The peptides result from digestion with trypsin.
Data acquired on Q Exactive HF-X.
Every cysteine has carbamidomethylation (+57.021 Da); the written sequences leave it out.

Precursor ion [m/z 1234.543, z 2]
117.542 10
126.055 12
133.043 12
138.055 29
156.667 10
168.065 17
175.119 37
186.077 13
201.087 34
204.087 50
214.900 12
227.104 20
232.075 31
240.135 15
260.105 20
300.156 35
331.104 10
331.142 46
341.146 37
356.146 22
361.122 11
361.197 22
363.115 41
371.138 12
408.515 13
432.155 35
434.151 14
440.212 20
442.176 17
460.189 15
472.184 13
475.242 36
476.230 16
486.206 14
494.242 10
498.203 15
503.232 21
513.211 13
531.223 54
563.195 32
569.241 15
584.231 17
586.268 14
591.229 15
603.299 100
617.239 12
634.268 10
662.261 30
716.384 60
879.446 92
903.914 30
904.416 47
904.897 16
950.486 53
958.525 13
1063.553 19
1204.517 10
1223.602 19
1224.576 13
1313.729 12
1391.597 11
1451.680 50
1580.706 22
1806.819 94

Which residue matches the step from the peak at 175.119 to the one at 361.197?
The distance between the peaks is 186.078, which fits the residue mass of tryptophan (W), 186.079.

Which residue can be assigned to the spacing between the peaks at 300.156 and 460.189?
The peaks are 160.033 apart, matching cysteine (C) with carbamidomethylation with residue mass 160.031.

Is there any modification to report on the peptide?
No, none.

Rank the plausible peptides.
AEVCAMPEEGGNCLAYIQNWR [99%]

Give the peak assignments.
133.04: immonium C(cam), 175.12: y1, 201.09: b2, 227.10: int PE, 232.08: int CA, 260.11: int VC, 300.16: b3, 331.14: int VCA, 356.15: int PEE, 361.20: y2, 363.12: int CAM, 442.18: b4-H2O, 460.19: b4, 475.24: y3, 513.21: b5-H2O, 531.22: b5, 584.23: int PEEGGN, 586.27: y4-NH3, 603.30: y4, 634.27: a6, 662.26: b6, 716.38: y5, 879.45: y6, 903.91: y15^2+, 904.42: y15^2+ 13C, 950.49: y7, 1063.55: y8, 1223.60: y9, 1451.68: y12, 1580.71: y13, 1806.82: y15

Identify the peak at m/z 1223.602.
m/z 1223.602 is labelled y9, which refers to the last 9 residues (CLAYIQNWR), charge 1+.

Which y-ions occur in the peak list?
y1, y2, y3, y4, y5, y6, y7, y8, y9, y12, y13 and y15.

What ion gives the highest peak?
The annotation at m/z 603.299 is y4, which stands for the last 4 residues (QNWR), charge 1+.

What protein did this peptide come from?
Papilin (DPMN_016823, A0A9D4NAD3, Dreissena polymorpha), residues 59 to 79.